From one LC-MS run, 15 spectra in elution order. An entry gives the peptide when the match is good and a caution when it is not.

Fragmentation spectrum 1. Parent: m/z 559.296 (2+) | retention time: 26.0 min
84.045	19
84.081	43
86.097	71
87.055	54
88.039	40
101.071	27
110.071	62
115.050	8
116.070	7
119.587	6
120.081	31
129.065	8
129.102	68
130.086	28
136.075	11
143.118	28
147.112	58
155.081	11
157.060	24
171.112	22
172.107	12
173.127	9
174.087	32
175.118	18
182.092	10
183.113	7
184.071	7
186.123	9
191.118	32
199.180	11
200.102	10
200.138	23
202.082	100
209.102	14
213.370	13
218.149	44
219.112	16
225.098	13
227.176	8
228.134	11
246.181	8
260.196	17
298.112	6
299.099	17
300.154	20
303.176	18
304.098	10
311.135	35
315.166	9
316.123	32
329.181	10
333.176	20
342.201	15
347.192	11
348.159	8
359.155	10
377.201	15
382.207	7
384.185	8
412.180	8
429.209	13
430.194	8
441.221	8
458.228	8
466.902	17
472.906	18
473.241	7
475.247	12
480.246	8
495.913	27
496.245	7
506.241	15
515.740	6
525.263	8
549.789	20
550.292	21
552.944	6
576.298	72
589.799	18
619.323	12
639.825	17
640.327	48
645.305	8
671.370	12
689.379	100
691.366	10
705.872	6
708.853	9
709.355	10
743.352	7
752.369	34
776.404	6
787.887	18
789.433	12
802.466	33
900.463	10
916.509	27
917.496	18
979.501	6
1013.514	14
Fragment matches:
mz,ion
202.08,b2
689.38,y6
576.30,y5
86.10,L/I immonium
129.10,y1-H2O
147.11,y1
87.06,a1
218.15,y2
84.08,K-NH3 immonium
802.47,y7
316.12,b3
174.09,a2
130.09,y1-NH3
101.07,Q immonium
916.51,y8
200.14,y2-H2O
550.29,prec-H2O²⁺
84.05,E-H2O immonium
299.10,b3-NH3
429.21,b4
671.37,y6-H2O
475.25,y4
347.19,y3
329.18,y3-H2O
359.16,int(TQE)
315.17,int(SNI)
525.26,b5-NH3
430.19,int(TQEA)
412.18,b4-NH3
458.23,y4-NH3
184.07,b2-H2O
298.11,b3-H2O
Call: NSNILTQEAK
ID confidence: high

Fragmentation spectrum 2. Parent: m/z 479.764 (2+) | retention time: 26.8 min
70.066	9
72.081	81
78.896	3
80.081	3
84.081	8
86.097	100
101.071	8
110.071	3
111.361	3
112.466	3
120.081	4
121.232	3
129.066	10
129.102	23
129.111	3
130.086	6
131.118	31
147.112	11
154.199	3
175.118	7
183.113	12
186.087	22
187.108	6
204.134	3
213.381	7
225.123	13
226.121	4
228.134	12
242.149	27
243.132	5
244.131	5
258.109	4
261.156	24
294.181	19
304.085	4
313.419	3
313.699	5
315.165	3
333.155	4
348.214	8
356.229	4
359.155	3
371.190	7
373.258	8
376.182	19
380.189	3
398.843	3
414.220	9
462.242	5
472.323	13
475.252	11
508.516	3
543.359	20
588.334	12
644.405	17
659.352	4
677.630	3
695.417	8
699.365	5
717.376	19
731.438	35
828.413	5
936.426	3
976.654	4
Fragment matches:
mz,ion
86.10,L/I immonium
72.08,V immonium
242.15,b2
261.16,y2
129.10,y1-H2O
376.18,y3
717.38,y6
225.12,b2-NH3
588.33,y5
147.11,y1
475.25,y4
414.22,y7-H2O²⁺
84.08,K-NH3 immonium
101.07,Q immonium
371.19,b3
130.09,y1-NH3
244.13,y2-NH3
243.13,int(EL)
699.37,y6-H2O
828.41,y7-NH3
258.11,int(QE)
359.16,y3-NH3
Call: LQELVDNK
ID confidence: high
Probable second peptide in the scan: GAVSTAVVVR, charge 2, m/z 479.79; its peaks: b2 129.07, y1 175.12, b3 228.13, b4 315.17, y3 373.26, y4 472.32, y5 543.36, y6 644.41, y7 731.44

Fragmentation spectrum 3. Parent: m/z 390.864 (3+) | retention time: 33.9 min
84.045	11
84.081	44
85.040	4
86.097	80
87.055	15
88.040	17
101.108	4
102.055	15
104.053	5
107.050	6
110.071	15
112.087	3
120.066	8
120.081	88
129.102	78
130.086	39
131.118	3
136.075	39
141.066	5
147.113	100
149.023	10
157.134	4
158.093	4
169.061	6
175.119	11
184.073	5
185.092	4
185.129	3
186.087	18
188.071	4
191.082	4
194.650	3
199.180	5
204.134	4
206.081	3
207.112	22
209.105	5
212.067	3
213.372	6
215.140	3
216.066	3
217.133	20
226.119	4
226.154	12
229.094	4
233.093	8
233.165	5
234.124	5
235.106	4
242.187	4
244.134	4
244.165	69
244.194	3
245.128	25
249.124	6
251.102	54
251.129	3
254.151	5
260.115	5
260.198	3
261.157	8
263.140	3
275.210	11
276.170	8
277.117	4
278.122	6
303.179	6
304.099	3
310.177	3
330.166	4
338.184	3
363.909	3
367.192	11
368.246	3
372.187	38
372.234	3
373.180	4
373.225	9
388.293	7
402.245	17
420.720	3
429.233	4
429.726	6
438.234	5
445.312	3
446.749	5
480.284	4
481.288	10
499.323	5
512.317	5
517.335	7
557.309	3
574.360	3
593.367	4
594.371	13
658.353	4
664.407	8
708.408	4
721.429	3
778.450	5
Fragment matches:
mz,ion
147.11,y1
120.08,F immonium
86.10,L/I immonium
129.10,y1-H2O
251.10,a2
84.08,K-NH3 immonium
136.08,Y immonium
130.09,y1-NH3
88.04,a1
87.06,N immonium
102.06,E immonium
84.05,E-H2O immonium
275.21,y2
664.41,y5
388.29,y3
517.34,y4
446.75,y7²⁺
438.23,y7-NH3²⁺
778.45,y6
499.32,y4-H2O
101.11,K immonium
194.65,y3²⁺
Call: DYNNFELKK
ID confidence: high

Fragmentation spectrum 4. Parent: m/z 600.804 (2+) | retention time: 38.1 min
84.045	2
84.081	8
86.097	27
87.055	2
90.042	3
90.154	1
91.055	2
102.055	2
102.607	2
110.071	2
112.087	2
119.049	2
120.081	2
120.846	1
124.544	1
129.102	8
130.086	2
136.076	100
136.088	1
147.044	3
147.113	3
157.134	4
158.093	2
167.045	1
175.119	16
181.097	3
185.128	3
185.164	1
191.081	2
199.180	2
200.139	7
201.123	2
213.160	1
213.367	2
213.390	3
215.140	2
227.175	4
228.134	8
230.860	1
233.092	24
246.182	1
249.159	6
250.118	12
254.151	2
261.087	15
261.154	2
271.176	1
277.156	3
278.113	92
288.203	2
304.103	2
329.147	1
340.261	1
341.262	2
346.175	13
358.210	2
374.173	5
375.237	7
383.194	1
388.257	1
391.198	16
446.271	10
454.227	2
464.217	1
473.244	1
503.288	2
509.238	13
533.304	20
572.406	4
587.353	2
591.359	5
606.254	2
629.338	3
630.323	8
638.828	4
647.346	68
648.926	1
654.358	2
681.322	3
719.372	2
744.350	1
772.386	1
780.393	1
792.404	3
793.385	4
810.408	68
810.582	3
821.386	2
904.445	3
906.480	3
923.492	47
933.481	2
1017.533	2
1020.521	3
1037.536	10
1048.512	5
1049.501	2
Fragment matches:
mz,ion
136.08,Y immonium
278.11,b2
647.35,y6
810.41,y7
923.49,y8
86.10,L/I immonium
533.30,y5
391.20,b3
175.12,y1
261.09,b2-NH3
250.12,a2
446.27,y4
1037.54,y9
630.32,y6-NH3
228.13,int(NL)
200.14,int(NL-CO)
375.24,y3
249.16,int(LY-CO)
374.17,b3-NH3
793.39,y7-NH3
792.40,y7-H2O
629.34,y6-H2O
277.16,int(LY)
288.20,y2
358.21,y3-NH3
158.09,y1-NH3
87.06,N immonium
201.12,int(SI)
112.09,R-NH3 immonium
271.18,y2-NH3
Call: YNLYNSASIR
ID confidence: high

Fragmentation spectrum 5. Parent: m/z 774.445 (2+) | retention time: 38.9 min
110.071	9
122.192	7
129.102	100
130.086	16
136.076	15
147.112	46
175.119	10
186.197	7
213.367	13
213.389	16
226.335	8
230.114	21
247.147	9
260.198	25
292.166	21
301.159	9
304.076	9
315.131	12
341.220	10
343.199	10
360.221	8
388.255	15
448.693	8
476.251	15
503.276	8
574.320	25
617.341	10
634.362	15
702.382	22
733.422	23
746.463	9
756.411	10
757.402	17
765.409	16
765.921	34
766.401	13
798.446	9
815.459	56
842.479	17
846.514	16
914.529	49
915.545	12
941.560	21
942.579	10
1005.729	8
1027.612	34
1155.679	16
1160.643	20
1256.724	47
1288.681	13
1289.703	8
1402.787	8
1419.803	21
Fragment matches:
mz,ion
129.10,y1-H2O
815.46,y7
914.53,y8
1256.72,y11
147.11,y1
765.92,prec-NH3²⁺
1027.61,y9
260.20,y2
574.32,y5
733.42,b6
702.38,y6
292.17,b2
230.11,int(TQ)
1419.80,y12
1160.64,b10
846.51,b7
130.09,y1-NH3
1155.68,y10
136.08,Y immonium
634.36,b5
388.26,y3
1288.68,b11
315.13,int(QAD)
341.22,int(QLV)
343.20,int(TQL)
617.34,b5-NH3
798.45,y7-NH3
503.28,y4
Call: KYTQLVLQADQIK
ID confidence: high

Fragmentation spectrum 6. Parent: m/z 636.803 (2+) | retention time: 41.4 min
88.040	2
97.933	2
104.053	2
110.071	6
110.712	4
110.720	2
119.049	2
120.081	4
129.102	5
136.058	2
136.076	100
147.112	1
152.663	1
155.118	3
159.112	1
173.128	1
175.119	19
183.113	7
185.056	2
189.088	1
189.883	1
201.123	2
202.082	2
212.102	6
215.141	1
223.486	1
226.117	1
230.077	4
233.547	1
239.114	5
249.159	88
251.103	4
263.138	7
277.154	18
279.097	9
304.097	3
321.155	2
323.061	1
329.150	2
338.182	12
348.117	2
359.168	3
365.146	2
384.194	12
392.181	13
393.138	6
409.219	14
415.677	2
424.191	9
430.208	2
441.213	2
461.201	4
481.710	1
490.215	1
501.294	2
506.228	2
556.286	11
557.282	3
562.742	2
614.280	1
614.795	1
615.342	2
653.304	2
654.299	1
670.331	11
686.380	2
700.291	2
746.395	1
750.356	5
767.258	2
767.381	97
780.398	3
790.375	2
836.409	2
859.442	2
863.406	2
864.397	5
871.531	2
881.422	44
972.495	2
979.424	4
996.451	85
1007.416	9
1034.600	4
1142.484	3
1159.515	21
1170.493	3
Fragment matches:
mz,ion
136.08,Y immonium
767.38,y6
249.16,a2
996.45,y8
881.42,y7
1159.52,y9
175.12,y1
277.15,b2
409.22,y3
392.18,b3
338.18,y2
384.19,y6²⁺
556.29,y4
670.33,y5
279.10,int(YD)
393.14,int(YDN)
212.10,int(NP)
750.36,y6-NH3
979.42,y8-NH3
230.08,int(DN)
251.10,int(YD-CO)
120.08,F immonium
359.17,int(PNF)
1142.48,y9-NH3
202.08,int(DN-CO)
430.21,int(PNFA)
506.23,b4
441.21,y7²⁺
700.29,b6-NH3
88.04,D immonium
321.16,y2-NH3
653.30,y5-NH3
490.22,y8-NH3²⁺
Call: IYDNPNFAYR
ID confidence: high

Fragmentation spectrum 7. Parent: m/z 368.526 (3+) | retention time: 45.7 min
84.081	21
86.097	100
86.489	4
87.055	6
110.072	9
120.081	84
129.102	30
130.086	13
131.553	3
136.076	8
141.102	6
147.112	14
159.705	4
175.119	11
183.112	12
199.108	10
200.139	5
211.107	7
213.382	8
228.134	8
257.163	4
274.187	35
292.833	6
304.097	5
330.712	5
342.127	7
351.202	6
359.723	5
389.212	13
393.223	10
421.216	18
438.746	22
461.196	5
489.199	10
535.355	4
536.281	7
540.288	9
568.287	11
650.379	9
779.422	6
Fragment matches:
mz,ion
120.08,F immonium
274.19,y2
421.22,b3
389.21,y3
175.12,y1
568.29,b4
393.22,a3
540.29,a4
136.08,Y immonium
536.28,y4
257.16,y2-NH3
Call: RTYFFDVR
ID confidence: high

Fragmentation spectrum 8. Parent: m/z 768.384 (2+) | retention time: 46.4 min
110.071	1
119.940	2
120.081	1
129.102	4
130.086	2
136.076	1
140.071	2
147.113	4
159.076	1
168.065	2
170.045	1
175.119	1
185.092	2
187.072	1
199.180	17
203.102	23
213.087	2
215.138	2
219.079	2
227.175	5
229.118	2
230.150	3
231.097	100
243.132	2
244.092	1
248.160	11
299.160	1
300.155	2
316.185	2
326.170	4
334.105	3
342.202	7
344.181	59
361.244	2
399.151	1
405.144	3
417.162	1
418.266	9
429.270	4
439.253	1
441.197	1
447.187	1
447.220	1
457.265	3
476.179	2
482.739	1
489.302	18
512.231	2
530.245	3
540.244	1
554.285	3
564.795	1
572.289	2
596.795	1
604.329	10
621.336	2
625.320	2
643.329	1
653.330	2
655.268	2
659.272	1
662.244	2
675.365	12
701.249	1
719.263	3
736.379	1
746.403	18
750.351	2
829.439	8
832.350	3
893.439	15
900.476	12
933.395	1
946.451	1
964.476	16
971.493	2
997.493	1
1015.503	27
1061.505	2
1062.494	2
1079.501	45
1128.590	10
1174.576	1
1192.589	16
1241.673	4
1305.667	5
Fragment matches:
mz,ion
231.10,b2
344.18,b3
1079.50,y11
1015.50,y11-CH4SO
203.10,a2
746.40,y8
489.30,y5
199.18,int(LI-CO)
1192.59,y12
964.48,y10
893.44,y9
675.37,y7
900.48,y10-CH4SO
248.16,y2
1128.59,y12-CH4SO
604.33,y6
418.27,y4
829.44,y9-CH4SO
342.20,int(LID)
1305.67,y13
227.18,int(LI)
147.11,y1
129.10,y1-H2O
326.17,b3-H2O
1241.67,y13-CH4SO
429.27,a4
554.29,b5-H2O
230.15,y2-H2O
334.11,int(DAM(ox))
457.27,b4
405.14,int(DAM(ox)A)
572.29,b5
625.32,b6-H2O
219.08,int(AM(ox))
243.13,int(EL)
215.14,int(IT)
130.09,y1-NH3
361.24,y3
300.16,int(IDA)
229.12,int(ID)
213.09,b2-H2O
316.19,a3
564.80,y12-CH4SO²⁺
1174.58,y12-H2O
447.22,y9²⁺
187.07,int(DA)
159.08,int(DA-CO)
643.33,b6
736.38,prec-CH4SO²⁺
482.74,y10²⁺
439.25,b4-H2O
596.80,y12²⁺
447.19,int(IDAM(ox))
244.09,int(DAG)
Call: TELIDAM(ox)AADAGITK
ID confidence: high

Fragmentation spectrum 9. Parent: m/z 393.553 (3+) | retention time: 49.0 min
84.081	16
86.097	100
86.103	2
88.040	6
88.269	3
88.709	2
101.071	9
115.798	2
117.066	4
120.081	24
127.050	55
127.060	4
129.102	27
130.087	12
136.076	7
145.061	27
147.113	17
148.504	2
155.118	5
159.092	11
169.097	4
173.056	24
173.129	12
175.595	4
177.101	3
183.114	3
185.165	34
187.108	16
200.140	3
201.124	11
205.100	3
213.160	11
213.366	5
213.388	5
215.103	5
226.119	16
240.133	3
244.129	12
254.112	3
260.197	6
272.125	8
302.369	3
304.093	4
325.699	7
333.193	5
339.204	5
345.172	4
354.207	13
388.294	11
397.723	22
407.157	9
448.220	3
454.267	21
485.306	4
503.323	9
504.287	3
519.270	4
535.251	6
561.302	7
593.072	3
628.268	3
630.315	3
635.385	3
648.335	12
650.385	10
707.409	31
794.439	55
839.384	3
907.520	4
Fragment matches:
mz,ion
86.10,L/I immonium
794.44,y7
185.17,int(VL-CO)
707.41,y6
145.06,a2
129.10,y1-H2O
173.06,b2
120.08,F immonium
397.72,y7²⁺
454.27,y8²⁺
147.11,y1
187.11,int(DV-CO)
84.08,K-NH3 immonium
354.21,y6²⁺
173.13,int(LS-CO)
130.09,y1-NH3
244.13,a3
388.29,y3
213.16,int(VL)
201.12,int(LS)
650.39,y5
503.32,y4
407.16,int(SGFD)
272.13,b3
325.70,y5²⁺
260.20,y2
88.04,D immonium
215.10,int(DV)
485.31,y4-H2O
907.52,y8
448.22,int(GFDK)
183.11,int(LS-H2O)
254.11,b3-H2O
Call: GDVLSGFDKLK
ID confidence: high

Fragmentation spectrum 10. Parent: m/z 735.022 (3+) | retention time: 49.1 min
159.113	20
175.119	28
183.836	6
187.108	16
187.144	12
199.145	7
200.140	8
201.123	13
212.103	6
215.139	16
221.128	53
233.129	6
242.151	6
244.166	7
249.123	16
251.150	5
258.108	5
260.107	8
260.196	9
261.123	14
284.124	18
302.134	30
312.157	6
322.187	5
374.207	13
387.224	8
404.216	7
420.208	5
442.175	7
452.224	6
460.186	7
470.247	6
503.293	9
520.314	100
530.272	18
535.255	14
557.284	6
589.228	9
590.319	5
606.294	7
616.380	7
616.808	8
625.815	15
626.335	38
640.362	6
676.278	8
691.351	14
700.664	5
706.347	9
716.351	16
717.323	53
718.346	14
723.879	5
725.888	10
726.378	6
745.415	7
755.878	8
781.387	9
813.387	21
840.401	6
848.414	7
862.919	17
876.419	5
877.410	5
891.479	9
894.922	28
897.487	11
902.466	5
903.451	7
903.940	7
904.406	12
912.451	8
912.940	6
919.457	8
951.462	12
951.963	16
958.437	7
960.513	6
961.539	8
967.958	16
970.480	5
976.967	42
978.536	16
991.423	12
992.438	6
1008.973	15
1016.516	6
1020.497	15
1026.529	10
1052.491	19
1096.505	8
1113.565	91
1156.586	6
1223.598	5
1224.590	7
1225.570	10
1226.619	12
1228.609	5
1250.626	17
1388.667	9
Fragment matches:
mz,ion
1113.57,y10
302.13,b3
894.92,y15²⁺
175.12,y1
813.39,y14²⁺
159.11,a2
1052.49,y18²⁺
284.12,b3-H2O
1250.63,y11
862.92,y15-CH4SO²⁺
951.96,y16²⁺ M+1
187.11,b2
1020.50,y18-CH4SO²⁺
625.82,y11²⁺
1008.97,y17²⁺
951.46,y16²⁺
781.39,y14-CH4SO²⁺
919.46,y16-CH4SO²⁺
616.81,y11-H2O²⁺
755.88,y13²⁺
557.28,y10²⁺
1016.52,y9
723.88,y13-CH4SO²⁺
902.47,y8
Call: VSDLYDM(ox)IHPNADNNLTVR
ID confidence: high

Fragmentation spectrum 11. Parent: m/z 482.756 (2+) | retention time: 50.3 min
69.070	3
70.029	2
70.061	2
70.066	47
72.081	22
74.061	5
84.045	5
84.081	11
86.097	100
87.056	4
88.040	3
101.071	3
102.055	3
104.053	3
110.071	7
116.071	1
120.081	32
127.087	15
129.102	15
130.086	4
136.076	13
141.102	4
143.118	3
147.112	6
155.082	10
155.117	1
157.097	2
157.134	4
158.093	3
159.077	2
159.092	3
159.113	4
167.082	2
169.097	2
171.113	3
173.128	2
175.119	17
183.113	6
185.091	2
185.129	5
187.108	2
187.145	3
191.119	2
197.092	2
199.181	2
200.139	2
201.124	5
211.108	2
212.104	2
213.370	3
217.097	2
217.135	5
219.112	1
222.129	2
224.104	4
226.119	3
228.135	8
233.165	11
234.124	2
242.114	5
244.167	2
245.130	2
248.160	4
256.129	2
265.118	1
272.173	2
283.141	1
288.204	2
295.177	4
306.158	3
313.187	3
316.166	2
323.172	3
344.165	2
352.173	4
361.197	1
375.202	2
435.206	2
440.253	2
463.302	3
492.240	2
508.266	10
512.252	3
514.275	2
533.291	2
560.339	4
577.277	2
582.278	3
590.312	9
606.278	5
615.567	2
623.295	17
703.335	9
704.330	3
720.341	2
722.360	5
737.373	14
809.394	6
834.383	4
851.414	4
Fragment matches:
mz,ion
86.10,L/I immonium
120.08,F immonium
175.12,y1
737.37,y6
590.31,y5
228.14,b2
87.06,N immonium
851.41,y7
834.38,y7-NH3
104.05,M immonium
158.09,y1-NH3
533.29,y4
288.20,y2
200.14,a2
720.34,y6-NH3
375.20,b3
211.11,b2-NH3
Call: INFGNMLR
ID confidence: high

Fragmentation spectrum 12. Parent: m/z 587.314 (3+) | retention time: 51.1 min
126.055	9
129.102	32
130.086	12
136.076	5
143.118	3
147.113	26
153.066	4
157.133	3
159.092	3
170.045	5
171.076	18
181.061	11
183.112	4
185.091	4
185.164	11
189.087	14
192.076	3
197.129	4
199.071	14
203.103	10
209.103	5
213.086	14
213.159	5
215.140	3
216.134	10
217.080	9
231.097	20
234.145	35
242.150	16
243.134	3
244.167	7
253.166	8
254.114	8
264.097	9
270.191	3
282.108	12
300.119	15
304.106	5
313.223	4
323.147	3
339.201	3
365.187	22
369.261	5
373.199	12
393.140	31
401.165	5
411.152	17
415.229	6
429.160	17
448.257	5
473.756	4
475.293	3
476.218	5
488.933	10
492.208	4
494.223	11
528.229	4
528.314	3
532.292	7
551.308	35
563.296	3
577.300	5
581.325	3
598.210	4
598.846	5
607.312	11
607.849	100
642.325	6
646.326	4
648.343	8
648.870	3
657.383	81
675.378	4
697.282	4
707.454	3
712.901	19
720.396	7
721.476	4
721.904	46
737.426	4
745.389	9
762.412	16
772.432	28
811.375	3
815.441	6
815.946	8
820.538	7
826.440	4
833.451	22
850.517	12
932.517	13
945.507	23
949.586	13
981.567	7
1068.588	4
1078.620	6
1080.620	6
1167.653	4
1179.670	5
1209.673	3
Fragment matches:
mz,ion
607.85,y10²⁺
657.38,y11²⁺
721.90,y12²⁺
551.31,y9²⁺
234.15,y2
129.10,y1-H2O
772.43,y13²⁺
147.11,y1
945.51,y8
365.19,y3
231.10,int(TE)
712.90,y12-H2O²⁺
429.16,b4-H2O
242.15,int(QL)
300.12,b3-H2O
189.09,a2
213.09,int(TE-H2O)
199.07,b2-H2O
130.09,y1-NH3
494.22,y4
185.16,int(VL-CO)
607.31,y5
203.10,int(TE-CO)
216.13,y2-H2O
217.08,b2
815.95,y14²⁺
720.40,y6
369.26,int(VLR)
213.16,int(VL)
476.22,y4-H2O
598.85,y10-H2O²⁺
528.23,b5-H2O
215.14,int(LE-CO)
648.87,y11-NH3²⁺
270.19,int(LR)
339.20,int(PQL)
243.13,int(LE)
Call: ESTEVLRPQLLEMSK
ID confidence: high

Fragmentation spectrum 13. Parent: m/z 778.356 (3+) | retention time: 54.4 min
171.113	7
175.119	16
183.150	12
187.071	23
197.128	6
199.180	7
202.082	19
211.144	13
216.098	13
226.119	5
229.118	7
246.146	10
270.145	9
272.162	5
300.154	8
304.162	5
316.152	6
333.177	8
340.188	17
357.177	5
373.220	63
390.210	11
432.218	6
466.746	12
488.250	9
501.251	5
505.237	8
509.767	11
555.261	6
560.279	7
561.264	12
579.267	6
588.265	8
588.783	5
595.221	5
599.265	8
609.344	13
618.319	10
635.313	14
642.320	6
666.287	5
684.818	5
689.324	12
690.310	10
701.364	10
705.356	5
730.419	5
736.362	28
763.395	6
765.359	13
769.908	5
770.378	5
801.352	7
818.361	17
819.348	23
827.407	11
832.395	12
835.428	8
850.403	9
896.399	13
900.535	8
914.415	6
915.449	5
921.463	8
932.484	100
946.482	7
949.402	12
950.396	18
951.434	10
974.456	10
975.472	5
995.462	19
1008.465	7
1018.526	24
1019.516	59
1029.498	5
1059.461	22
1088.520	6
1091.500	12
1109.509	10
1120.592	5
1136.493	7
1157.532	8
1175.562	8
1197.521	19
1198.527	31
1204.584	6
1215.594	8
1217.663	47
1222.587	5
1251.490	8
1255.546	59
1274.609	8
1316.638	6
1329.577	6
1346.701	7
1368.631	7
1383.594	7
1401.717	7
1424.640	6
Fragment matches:
mz,ion
1059.46,y9
995.46,y9-CH4SO
175.12,y1
765.36,y7
896.40,y8
832.40,y8-CH4SO
390.21,y4
827.41,b7
974.46,b8
701.36,y7-CH4SO
618.32,y6
588.27,b10²⁺
1175.56,b10
505.24,y5
1274.61,b11
1157.53,b10-H2O
946.48,a8
579.27,b10-H2O²⁺
1088.52,b9
642.32,b5
770.38,b6
Call: IREDQQGFNSVYMM(ox)LDSGAR
ID confidence: fairly high
Probable second peptide in the scan: DKVQSFSSETISNL, charge 2, m/z 777.89; its peaks: y2 246.15, y3 333.18, b6 705.36, b9 1008.47, b10 1109.51

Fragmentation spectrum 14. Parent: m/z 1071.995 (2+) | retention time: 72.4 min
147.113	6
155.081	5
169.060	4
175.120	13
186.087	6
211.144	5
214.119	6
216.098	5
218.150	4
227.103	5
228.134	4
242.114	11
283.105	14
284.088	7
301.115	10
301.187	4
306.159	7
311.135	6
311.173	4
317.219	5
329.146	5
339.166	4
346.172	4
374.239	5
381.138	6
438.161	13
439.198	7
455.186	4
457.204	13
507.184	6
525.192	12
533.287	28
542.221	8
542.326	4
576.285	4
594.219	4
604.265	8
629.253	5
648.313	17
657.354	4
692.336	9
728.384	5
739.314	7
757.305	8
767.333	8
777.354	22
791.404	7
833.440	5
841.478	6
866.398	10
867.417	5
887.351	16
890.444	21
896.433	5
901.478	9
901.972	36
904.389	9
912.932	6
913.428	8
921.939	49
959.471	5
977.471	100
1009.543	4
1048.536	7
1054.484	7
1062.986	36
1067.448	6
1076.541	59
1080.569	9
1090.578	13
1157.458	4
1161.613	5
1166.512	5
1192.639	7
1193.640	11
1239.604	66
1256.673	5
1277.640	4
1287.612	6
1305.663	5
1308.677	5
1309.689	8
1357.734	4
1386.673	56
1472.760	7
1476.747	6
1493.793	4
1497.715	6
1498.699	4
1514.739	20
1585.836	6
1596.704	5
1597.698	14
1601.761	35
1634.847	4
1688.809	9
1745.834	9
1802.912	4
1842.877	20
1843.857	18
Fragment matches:
mz,ion
977.47,y8
1239.60,y10
1076.54,y9
1386.67,y11
921.94,y16²⁺
1062.99,prec-H2O²⁺
1601.76,y13
533.29,y4
777.35,y6
890.44,y7
1842.88,y16
1514.74,y12
648.31,y5
887.35,b9-NH3
283.11,b3-H2O
457.20,int(PGSSQ)
438.16,b5-NH3
175.12,y1
525.19,b6-NH3
242.11,int(PGS)
301.12,b3
904.39,b9
1688.81,y14
1745.83,y15
913.43,y16-NH3²⁺
542.22,b6
757.31,b8
306.16,y2
439.20,int(QFY)
284.09,b3-NH3
381.14,b4-NH3
1067.45,b10
912.93,y16-H2O²⁺
1497.72,y12-NH3
186.09,b2
155.08,int(PG)
216.10,int(SQ)
629.25,b7
1166.51,b11
329.15,int(PGSS)
959.47,y8-H2O
228.13,int(NL)
169.06,b2-NH3
455.19,b5
Call: QGDPGSSQFYVSLEDNLMR
ID confidence: high

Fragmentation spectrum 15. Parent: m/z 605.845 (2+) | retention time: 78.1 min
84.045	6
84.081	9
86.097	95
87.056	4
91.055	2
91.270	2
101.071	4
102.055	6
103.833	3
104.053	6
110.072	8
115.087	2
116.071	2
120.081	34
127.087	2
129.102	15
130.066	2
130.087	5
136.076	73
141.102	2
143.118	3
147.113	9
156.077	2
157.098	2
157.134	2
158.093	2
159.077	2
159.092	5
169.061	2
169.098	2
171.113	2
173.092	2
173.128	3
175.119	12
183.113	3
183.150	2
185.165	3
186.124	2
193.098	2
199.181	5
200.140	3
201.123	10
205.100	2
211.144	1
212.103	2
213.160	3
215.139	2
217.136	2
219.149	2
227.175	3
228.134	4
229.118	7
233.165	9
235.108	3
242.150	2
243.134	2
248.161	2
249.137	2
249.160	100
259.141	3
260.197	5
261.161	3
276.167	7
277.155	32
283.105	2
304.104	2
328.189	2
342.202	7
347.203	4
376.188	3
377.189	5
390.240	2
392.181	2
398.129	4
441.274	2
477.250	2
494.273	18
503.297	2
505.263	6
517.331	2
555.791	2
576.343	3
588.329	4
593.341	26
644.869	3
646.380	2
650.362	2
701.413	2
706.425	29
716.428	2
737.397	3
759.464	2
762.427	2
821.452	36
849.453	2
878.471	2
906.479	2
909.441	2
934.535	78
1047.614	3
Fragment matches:
mz,ion
249.16,a2
86.10,L/I immonium
934.54,y8
136.08,Y immonium
821.45,y7
120.08,F immonium
277.16,b2
706.43,y6
593.34,y5
494.27,y4
175.12,y1
201.12,int(LD-CO)
229.12,int(LD)
276.17,y2
342.20,int(ILD)
505.26,b4
199.18,int(IL-CO)
347.20,y3
185.17,int(LV-CO)
227.18,int(IL)
1047.61,y9
259.14,b2-H2O
213.16,int(LV)
390.24,b3
477.25,y4-NH3
328.19,int(DLV)
173.09,int(AT)
158.09,y1-NH3
441.27,int(LDLV)
Call: YILDLVFATR
ID confidence: low
Alternatives: YILDIVFATR (low)
Leucine and isoleucine cannot be told apart here.

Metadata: Taxon: Maribacter sp. MAR_2009_72. Cells pelleted, bead-beating lysis, short SDS-PAGE run, in-gel trypsin digestion, C18 desalting; EASY-nLC 1200 with self-packed C18 column, 85 min gradient, Q Exactive HF data-dependent top 15 acquisition, label-free quantification. Conditions of this sample: strain: MAR_2009_72 (DSM 29384); material: cells; medium: HaHa_100V with 0.3 g/L casamino acids; treatment: galactose; dose: 2 g/L; time: harvest at OD600 0.25. Enzyme: trypsin. Spectra were acquired by HCD fragmentation; the instrument was Q Exactive HF.